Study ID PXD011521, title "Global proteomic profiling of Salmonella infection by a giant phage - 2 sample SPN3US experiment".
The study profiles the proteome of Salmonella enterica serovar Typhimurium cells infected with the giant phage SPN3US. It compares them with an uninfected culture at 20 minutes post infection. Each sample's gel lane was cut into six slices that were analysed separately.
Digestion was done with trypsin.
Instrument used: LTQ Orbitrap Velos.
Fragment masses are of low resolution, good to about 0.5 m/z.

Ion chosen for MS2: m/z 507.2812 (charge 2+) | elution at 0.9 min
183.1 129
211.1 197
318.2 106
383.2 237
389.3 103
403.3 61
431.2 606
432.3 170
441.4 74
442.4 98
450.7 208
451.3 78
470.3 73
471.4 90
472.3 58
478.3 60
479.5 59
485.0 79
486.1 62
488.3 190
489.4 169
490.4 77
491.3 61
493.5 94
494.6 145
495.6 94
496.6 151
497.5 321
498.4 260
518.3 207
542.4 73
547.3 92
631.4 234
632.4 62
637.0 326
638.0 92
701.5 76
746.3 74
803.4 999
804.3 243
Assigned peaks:
mz,ion
389.3,y3 +TLR
518.3,y4 +E
631.4,y5 +L
746.3,y6 +D
803.4,y7 +G
211.1,b2 +(+26.02)-LA
383.2,b4 +GD
478.3,b5-H2O
183.1,a2
632.4,y5 iso1
804.3,y7 iso1
Likeliest peptide: (+26.02)-LAGDLETLR (75%) or anything else (25%)